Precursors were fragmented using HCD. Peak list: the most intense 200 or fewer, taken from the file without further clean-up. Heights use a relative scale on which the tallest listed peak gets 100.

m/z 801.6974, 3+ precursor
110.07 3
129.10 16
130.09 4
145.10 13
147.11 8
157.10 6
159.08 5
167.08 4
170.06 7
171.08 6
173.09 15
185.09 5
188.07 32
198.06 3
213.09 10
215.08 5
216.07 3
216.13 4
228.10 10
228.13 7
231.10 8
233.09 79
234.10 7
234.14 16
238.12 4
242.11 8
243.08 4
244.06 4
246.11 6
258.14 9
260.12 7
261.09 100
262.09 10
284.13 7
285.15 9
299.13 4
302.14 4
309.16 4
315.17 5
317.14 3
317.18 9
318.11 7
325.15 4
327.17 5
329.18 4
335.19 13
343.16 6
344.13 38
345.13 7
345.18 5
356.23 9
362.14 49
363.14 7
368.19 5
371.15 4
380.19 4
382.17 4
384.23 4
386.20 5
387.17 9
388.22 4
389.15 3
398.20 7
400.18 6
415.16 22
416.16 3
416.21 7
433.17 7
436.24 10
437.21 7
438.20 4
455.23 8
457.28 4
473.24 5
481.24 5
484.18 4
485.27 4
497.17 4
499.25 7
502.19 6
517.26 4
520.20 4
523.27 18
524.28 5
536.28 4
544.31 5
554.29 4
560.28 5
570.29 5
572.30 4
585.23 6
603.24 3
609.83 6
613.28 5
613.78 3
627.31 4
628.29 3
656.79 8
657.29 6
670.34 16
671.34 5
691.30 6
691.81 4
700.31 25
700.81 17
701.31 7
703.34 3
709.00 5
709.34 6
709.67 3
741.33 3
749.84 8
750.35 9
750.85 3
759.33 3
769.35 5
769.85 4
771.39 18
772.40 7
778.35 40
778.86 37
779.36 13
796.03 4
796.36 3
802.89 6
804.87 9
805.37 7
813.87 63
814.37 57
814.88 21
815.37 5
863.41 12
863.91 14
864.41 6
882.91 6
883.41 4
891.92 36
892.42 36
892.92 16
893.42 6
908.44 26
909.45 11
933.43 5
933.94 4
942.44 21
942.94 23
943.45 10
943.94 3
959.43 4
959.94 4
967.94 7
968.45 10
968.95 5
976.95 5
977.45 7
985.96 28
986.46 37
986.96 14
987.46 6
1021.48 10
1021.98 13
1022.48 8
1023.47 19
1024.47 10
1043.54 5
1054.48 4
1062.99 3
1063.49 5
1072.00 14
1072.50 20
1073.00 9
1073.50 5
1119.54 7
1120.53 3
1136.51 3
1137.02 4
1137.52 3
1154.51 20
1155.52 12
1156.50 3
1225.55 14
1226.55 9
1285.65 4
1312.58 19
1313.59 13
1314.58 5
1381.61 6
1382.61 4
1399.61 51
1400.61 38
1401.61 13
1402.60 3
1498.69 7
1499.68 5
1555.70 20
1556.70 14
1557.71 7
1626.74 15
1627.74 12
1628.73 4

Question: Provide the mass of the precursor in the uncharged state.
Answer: The calculation (m/z − 1.00728) × 3 returns 2402.070 Da.

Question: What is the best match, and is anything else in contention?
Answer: {"METASTGVAGVSSAMDHTFSTTSK": "firm"}

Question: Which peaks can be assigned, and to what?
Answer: b2 at 261.09, a2 at 233.09, y16^2 at 813.87, y16^2 M+1 at 814.37, y13 at 1399.61, b3 at 362.14, y15^2 at 778.35, b3-H2O at 344.13, y13 M+1 at 1400.61, y20^2 M+1 at 986.46, y15^2 M+1 at 778.86, y18^2 M+1 at 892.42, y18^2 at 891.92, y20^2 at 985.96, y8 at 908.44, y13^2 at 700.31, y19^2 M+1 at 942.94, b4-H2O at 415.16, y16^2 M+2 at 814.88, y19^2 at 942.44, y22^2 M+1 at 1072.50, y15 at 1555.70, y10 at 1154.51, y9 at 1023.47, y12 at 1312.58, y5 at 523.27, y7 at 771.39, y13^2 M+1 at 700.81, y2 at 234.14, y18^2 M+2 at 892.92, y6 at 670.34, y1-H2O at 129.10, y16 at 1626.74, int. TA at 173.09, y11 at 1225.55, y15 M+1 at 1556.70, y17^2 M+1 at 863.91, y20^2 M+2 at 986.96, y22^2 at 1072.00, int. TA-CO at 145.10, y3 at 335.19, y13 M+2 at 1401.61, y15^2 M+2 at 779.36, y21^2 M+1 at 1021.98, y12 M+1 at 1313.59, y10 M+1 at 1155.52, y17^2 at 863.41, y16 M+1 at 1627.74, y8 M+1 at 909.45, y19^2 M+2 at 943.45, y21^2 at 1021.48, b2 M+1 at 262.09, int. STG-H2O at 228.10, y9 M+1 at 1024.47, y4 at 436.24, int. ET-H2O at 213.09, y3-H2O at 317.18, y22^2 M+2 at 1073.00, y11 M+1 at 1226.55, int. TGV at 258.14, y14^2 M+1 at 750.35, y16-H2O^2 at 804.87, int. GVAG at 285.15, y1 at 147.11, int. TAS-H2O at 242.11, y14^2 at 749.84, y21^2 M+2 at 1022.48, y12^2 at 656.79, int. ET at 231.10, int. GVA at 228.13, int. AMD at 318.11, int. ETA-H2O at 284.13, y14 at 1498.69, int. TAS at 260.12, a2 M+1 at 234.10, y20-NH3^2 at 977.45, b4 at 433.17, y7 M+1 at 772.40, y13^2 M+2 at 701.31, b3 M+1 at 363.14, b3-H2O M+1 at 345.13, y15 M+2 at 1557.71, y16-H2O^2 M+1 at 805.37, y12^2 M+1 at 657.29, y20^2 M+3 at 987.46, int. GV at 157.10, y18^2 M+3 at 893.42, y13-H2O^2 at 691.30, y18-H2O^2 at 882.91, b5-H2O at 502.19, y13-H2O at 1381.61, int. STG at 246.11, y17^2 M+2 at 864.41, int. AS at 159.08, y14 M+1 at 1499.68, y20-H2O^2 at 976.95, y16^2 M+3 at 815.37, y6 M+1 at 671.34, y19-H2O^2 at 933.43, y15-H2O^2 at 769.35, int. STGV at 345.18, int. AGVS at 315.17, y12 M+2 at 1314.58, y22-NH3^2 at 1063.49, y7^2 at 386.20, y22^2 M+3 at 1073.50, y11^2 at 613.28, y5 M+1 at 524.28, int. TGVA at 329.18, y18-H2O^2 M+1 at 883.41, y13-H2O M+1 at 1382.61, y15-H2O^2 M+1 at 769.85, int. ETA at 302.14, y19-H2O^2 M+1 at 933.94, y16 M+2 at 1628.73, b5 at 520.20, b2-H2O at 243.08, y13-H2O^2 M+1 at 691.81, y23^2 M+1 at 1137.02, y1-NH3 at 130.09, y2-H2O at 216.13, prec-NH3^3 at 796.03, y23^2 at 1136.51, b6-H2O at 603.24, int. ASTG at 317.14, y14-NH3^2 at 741.33, b4-H2O M+1 at 416.16, y19^2 M+3 at 943.94, Imm-H at 110.07, prec-NH3^3 M+1 at 796.36, y22-H2O^2 at 1062.99, y14^2 M+2 at 750.85, b8-H2O at 759.33, y23^2 M+2 at 1137.52, y11^2 M+1 at 613.78